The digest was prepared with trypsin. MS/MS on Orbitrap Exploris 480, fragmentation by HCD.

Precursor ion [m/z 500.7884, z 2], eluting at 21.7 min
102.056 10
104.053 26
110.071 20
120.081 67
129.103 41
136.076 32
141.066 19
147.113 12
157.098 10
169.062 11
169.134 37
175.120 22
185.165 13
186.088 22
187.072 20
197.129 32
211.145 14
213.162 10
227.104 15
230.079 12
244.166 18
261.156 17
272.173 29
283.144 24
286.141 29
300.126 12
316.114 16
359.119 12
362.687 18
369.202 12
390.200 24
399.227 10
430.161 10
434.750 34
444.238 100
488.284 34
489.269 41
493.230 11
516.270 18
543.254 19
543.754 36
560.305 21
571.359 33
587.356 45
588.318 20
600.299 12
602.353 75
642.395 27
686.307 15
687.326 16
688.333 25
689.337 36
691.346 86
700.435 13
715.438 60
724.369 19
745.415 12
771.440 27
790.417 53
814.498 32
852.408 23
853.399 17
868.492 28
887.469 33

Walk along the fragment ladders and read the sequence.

Converting the precursor at m/z 500.7884 (2+) to neutral mass gives 999.562 Da.

y ladder (C-terminus first), start = water + proton (19.018):
y1 147.113: +128.095 = K
y 261.156: +114.043 = perhaps N, or G + G
y 390.200: +129.044 = E
y 489.269: +99.069 = V
y 602.353: +113.084 = L/I
y 715.438: +113.085 = L/I
y 814.498: +99.060 = V
From the last y ion to the intact peptide (MH+): 186.07 = a gap that fits W, or A + D, or E + G (order open)

b series, read from the N-terminus, starting from a proton (1.007):
b 187.072: +186.065 = a gap that fits W, or A + D, or E + G (order open)
b 286.141: +99.069 = V
b 399.227: +113.086 = L/I

Sequence with mass gaps: [186.065 Da]VLLVE[114.043 Da]K. L is written for L/I.

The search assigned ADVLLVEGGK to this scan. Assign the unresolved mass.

186.065 = AD (calculated 186.064)
114.043 = GG (calculated 114.043)
Its calculated mass is 999.560 Da, and the precursor gives 999.562.

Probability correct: 0.99
Assigned peaks:
m/z 147.113: y1 +K
m/z 261.156: y3 +GG
m/z 390.200: y4 +E
m/z 489.269: y5 +V
m/z 602.353: y6 +L
m/z 715.438: y7 +L
m/z 814.498: y8 +V
m/z 187.072: b2 +AD
m/z 286.141: b3 +V
m/z 399.227: b4 +L
m/z 129.103: y1-H2O
m/z 169.062: b2-H2O
m/z 102.056: Imm-E
Probable co-eluting peptide: IPVMLDNAK (2+, m/z 500.78): b2 211.145, y5 560.305, y6 691.346, y7 790.417, y8 887.469